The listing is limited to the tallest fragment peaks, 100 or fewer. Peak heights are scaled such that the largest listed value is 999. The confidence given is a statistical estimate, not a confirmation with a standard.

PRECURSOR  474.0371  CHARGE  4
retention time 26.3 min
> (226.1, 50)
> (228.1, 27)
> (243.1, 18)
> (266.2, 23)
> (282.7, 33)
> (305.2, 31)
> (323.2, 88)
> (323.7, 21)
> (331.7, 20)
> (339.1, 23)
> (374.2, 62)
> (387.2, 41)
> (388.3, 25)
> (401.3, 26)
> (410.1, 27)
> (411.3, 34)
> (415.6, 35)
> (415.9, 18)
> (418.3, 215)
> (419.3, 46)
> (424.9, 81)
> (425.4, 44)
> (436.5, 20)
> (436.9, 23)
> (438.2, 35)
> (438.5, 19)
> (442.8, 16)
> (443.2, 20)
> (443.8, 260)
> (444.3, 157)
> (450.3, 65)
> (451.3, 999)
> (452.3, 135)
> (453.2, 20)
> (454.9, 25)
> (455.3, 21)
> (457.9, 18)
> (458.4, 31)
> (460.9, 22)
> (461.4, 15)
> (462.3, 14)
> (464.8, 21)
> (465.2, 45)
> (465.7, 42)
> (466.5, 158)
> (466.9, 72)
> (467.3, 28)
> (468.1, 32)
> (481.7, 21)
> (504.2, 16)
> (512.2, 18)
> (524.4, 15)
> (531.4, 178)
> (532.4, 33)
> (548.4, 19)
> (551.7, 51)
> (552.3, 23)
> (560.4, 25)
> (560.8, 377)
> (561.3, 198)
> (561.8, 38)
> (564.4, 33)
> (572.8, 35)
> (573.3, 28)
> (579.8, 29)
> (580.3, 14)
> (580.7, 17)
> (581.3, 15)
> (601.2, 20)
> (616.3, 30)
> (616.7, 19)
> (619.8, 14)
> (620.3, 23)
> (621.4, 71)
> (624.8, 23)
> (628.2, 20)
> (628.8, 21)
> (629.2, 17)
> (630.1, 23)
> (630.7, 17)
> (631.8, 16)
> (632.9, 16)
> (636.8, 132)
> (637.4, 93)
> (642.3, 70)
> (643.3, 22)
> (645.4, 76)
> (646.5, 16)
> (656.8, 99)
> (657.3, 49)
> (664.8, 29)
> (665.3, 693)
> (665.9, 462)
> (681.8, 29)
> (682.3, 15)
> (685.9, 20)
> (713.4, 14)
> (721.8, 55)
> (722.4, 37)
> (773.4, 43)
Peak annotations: y1 +K(+304.21) = 451.3; y2 +I = 564.4; y3 +G = 621.4; y6++ +HGA = 443.8; y8++ +PH = 560.8; b1 +(+304.21)-L = 418.3; b2 +L = 531.4; b3 +N = 645.4; b3++ = 323.2; b4 +Q = 773.4; b9++ = 636.8; b9+++ = 424.9; b10++ +G = 665.3; b1 isotope = 419.3; y1 isotope = 452.3; b2 isotope = 532.4; b3 isotope = 646.5
Putative peptide: (+304.21)-LLNQPHHGAGIK(+304.21)
Certainty: 99%
Modified residues: a TMTpro tag on the N-terminus and a TMTpro tag on K12
Molecular formula: C73[13C]14H143N21[15N]4O21
Theoretical neutral mass: 1892.1241 Da
Precursor mass error: -2.6 ppm
Share of listed intensity explained: 51%
Bond coverage: 8 of 11
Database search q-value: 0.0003
Protein: Conserved oligomeric Golgi complex subunit 1 (COG1, Q8WTW3)
Location: 241-252
Order taken from the database: P5-H6, H7-A9

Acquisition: Sample from Homo sapiens. The sample: strain: Ramos; material: cells; extract: streptavidin enrichment of probe-labelled proteins (protein-directed ABPP); method: TMT multiplex, MS3, Orbitrap; multiplexed conditions: DMSO or competitors FWG-1A, FWG-1B, FWG-2A, FWG-2B (50 µM, 3 h) followed by alkyne probes FWG-3A, FWG-3B, FWG-4A, FWG-4B (10 µM, 1 h); fraction: 09. Proteolytic enzyme: trypsin. Fragmentation mode: CID. Expect fragment mass errors of up to 0.5 m/z.